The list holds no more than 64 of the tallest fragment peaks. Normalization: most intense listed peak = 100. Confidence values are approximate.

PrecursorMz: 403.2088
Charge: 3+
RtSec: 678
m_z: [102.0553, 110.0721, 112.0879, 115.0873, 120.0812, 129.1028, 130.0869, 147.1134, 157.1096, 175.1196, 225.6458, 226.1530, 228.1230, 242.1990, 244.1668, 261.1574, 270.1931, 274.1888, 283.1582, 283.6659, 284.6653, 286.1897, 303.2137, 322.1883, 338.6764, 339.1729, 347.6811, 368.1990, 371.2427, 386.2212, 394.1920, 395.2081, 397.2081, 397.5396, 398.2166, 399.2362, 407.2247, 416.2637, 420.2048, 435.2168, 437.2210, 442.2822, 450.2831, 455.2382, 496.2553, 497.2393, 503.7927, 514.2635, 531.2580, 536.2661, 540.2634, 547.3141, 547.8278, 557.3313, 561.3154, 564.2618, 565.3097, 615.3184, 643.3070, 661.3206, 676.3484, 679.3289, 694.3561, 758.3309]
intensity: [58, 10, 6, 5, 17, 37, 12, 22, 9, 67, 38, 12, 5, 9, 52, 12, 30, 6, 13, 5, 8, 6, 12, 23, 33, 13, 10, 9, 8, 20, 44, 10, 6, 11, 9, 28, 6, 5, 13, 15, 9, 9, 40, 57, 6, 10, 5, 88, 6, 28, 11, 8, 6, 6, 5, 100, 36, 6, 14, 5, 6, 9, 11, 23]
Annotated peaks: -
Ranking: none found
Measured neutral mass: 1206.605 Da

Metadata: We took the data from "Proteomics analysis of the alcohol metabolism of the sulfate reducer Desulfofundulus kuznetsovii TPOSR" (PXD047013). This one is from Desulfofundulus sp. TPOSR. The digestion used trypsin. Mass spectrometer: Orbitrap Exploris 480. Fragmentation method: HCD.